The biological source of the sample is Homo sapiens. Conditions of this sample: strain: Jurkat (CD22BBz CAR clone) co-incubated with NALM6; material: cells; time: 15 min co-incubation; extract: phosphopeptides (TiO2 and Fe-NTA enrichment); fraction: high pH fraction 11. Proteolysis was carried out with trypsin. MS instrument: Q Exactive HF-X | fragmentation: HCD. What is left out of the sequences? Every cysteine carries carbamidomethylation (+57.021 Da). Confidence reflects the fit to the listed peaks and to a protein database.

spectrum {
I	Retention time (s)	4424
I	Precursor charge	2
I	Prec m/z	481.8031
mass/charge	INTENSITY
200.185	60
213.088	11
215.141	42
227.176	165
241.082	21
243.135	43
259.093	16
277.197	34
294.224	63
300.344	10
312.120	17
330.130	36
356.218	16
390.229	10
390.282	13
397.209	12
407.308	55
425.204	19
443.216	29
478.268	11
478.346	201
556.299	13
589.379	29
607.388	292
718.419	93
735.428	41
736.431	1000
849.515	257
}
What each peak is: 294.22 -> y_2 +LR(+6) | 407.31 -> y_3 +L | 478.35 -> y_4 +A | 607.39 -> y_5 +E | 736.43 -> y_6 +E | 849.52 -> y_7 +L | 227.18 -> b_2 +LL | 356.22 -> b_3 +E | 556.30 -> b_5 +EA | 277.20 -> y_2-NH3 | 390.28 -> y_3-NH3 | 589.38 -> y_5-H2O | 718.42 -> y_6-H2O | 215.14 -> LE-CO internal | 241.08 -> EE-H2O internal | 243.14 -> LE internal | 259.09 -> EE internal | 312.12 -> EEA-H2O internal | 330.13 -> EEA internal | 443.22 -> LEEA internal
Leading candidate: LLEEALLR(+6)
Confidence: 95%
Competing matches: none in contention
Modified residues: a heavy SILAC label on R8
Elemental formula: C37[13C]6H77N11O13
Precursor mass error: +1.3 ppm
Explained intensity: 93%
Bond coverage: 6 of 7
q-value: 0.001
Stretches of unproven order: L7-R8